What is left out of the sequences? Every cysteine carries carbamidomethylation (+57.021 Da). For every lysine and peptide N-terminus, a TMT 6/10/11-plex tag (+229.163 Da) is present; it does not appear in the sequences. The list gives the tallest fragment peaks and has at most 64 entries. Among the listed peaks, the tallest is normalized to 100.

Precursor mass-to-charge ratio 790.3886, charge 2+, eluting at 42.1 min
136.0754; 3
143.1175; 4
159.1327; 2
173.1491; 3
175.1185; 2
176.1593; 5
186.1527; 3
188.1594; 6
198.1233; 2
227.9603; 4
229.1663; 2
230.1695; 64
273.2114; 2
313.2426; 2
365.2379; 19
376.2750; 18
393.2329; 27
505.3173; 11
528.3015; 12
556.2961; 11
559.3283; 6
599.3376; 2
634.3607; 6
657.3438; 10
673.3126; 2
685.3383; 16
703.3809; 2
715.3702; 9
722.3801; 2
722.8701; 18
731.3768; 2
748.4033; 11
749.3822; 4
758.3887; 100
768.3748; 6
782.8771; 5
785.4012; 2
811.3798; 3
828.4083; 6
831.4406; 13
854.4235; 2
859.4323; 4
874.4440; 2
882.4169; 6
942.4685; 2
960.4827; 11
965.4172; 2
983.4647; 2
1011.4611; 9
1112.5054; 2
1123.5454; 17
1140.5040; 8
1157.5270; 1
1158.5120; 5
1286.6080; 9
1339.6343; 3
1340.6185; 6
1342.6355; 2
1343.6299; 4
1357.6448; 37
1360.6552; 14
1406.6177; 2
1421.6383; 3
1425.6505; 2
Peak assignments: 136.08: imm Y | 230.17: tag ion | 365.24: a1 | 376.28: y1 | 393.23: b1 | 505.32: y2 | 528.30: a2 | 556.30: b2 | 634.36: y3 | 657.34: a3 | 685.34: b3 | 731.38: y4-NH3 | 748.40: y4 | 758.39: precursor-CH4SO 2+ | 768.37: b4-CH4SO | 831.44: y5-CH4SO | 882.42: b5-CH4SO | 960.48: y6-CH4SO | 1011.46: b6-CH4SO | 1123.55: y7-CH4SO | 1140.50: b7-CH4SO
Top hit: YYEM(ox)NEEK
Certainty: 0.99
PTMs: oxidation on M4
Calculated monoisotopic mass: 1578.7642 Da
Precursor mass error: -1.0 ppm
Bond coverage: 7 of 7
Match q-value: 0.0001
Organism: Drosophila melanogaster
Measured neutral mass: 1578.763 Da

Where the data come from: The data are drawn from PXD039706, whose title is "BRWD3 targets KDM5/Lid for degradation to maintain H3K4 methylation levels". organism=Drosophila melanogaster. Sample conditions: material: embryos; time: 18-24 h after egg laying; extract: anti-HA immunoprecipitation; mixed conditions: BRWD3-HA IP and Oregon-R control IP, 3 replicates each. Enzymatic digestion was performed using trypsin. Acquisition: HCD on Orbitrap Fusion.